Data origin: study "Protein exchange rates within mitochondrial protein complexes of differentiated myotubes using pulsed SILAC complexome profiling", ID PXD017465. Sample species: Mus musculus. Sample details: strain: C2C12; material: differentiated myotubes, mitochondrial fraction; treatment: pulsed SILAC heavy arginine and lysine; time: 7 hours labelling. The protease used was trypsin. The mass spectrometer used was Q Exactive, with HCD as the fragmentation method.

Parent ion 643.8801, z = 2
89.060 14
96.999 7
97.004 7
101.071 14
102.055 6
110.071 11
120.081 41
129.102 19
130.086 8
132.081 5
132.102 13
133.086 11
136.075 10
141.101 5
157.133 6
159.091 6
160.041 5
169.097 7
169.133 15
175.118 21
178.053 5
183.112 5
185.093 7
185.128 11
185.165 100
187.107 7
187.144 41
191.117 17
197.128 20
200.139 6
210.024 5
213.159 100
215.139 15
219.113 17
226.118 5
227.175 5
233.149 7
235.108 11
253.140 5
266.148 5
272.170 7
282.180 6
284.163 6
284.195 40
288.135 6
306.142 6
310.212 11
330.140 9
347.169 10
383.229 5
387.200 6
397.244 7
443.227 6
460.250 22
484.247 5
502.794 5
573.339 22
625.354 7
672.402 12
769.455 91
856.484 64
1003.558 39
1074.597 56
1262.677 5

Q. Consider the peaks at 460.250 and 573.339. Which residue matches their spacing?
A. gap=113.089; residue=leucine or isoleucine (L/I); residue mass=113.084

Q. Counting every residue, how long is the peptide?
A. A total of 11 residues.

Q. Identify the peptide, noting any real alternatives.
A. VLAFSPVIID[+57.0215]R 0.90

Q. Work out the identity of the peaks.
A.
m/z 175.118: y1
m/z 347.169: y2
m/z 460.250: y3
m/z 573.339: y4
m/z 672.402: y5
m/z 769.455: y6
m/z 856.484: y7
m/z 1003.558: y8
m/z 1074.597: y9
m/z 213.159: b2
m/z 284.195: b3
m/z 330.140: y2-17
m/z 443.227: y3-17
m/z 185.165: a2
m/z 157.133: int(LA-28)
m/z 169.133: int(PV-28)
m/z 185.093: int(SP)
m/z 185.128: int(LA)
m/z 191.117: int(AF-28)
m/z 197.128: int(PV)
m/z 219.113: int(AF)
m/z 227.175: int(II)
m/z 235.108: int(FS)
m/z 288.135: int(AFS-18)
m/z 306.142: int(AFS)
m/z 310.212: int(PVI)
m/z 397.244: int(SPVI)
m/z 120.081: imm(F)

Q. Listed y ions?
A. y1, y2, y3, y4, y5, y6, y7, y8 and y9.

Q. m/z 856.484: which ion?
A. The ion y7 gives the peak at m/z 856.484; it corresponds to the last 7 residues (SPVIIDR), charge 1+.

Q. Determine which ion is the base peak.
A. m/z 213.159 corresponds to b2, i.e. the first 2 residues (VL), charge 1+.

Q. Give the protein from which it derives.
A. Caspase recruitment domain-containing protein 19 (Card19, Q9D1I2), residues 156 to 166.